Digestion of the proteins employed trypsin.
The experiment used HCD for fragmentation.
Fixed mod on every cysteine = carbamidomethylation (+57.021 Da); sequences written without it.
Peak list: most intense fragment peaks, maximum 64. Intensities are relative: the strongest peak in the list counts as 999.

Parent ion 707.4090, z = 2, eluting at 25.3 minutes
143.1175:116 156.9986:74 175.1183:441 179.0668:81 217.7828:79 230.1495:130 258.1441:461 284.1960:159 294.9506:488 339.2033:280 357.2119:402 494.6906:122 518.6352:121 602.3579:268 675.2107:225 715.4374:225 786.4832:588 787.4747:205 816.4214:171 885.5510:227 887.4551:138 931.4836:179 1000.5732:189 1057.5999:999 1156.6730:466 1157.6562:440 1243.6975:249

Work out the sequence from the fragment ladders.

The 2+ precursor at m/z 707.4090 corresponds to a neutral mass of 1412.803 Da.

y series | from C-terminus | start H2O + H+ (19.018):
y1 175.1183: +156.1005 = R
y(n) 602.3579: +427.2396 = residues not identified by this step
y(n) 715.4374: +113.0795 = L/I
y(n) 786.4832: +71.0458 = A
y(n) 885.5510: +99.0678 = V
y(n) 1000.5732: +115.0222 = D
y(n) 1057.5999: +57.0267 = G
y(n) 1156.6730: +99.0731 = V
y(n) 1243.6975: +87.0245 = S
Remainder from the last y ion to MH+: 170.11 = maybe A + V, or G + L/I; order not shown

With a proton (1.007) as the starting point, the b ladder from the N-terminus reads:
b2 258.1441: +257.1368 = maybe E + K, or R + T; order not shown
b3 357.2119: +99.0678 = V

Partial sequence: [gap 170.11]SVGDVAL[gap 427.2396]R. Any L could be I.

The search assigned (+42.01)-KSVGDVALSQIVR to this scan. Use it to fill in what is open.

(+42.01)-K accounts for the 170.11 gap (calc. 170.106).
SQIV accounts for the 427.2396 gap (calc. 427.243).
Whole peptide: calculated 1412.799 Da, measured 1412.803.

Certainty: confident
Peak annotations:
* 1057.60 = y10
* 786.48 = y7
* 1156.67 = y11
* 258.14 = b2
* 175.12 = y1
* 357.21 = b3
* 339.20 = b3-H2O
* 602.36 = y5
* 1243.70 = y12
* 885.55 = y8
* 715.44 = y6
* 1000.57 = y9
* 284.20 = int. VAL
* 230.15 = a2
* 143.12 = a1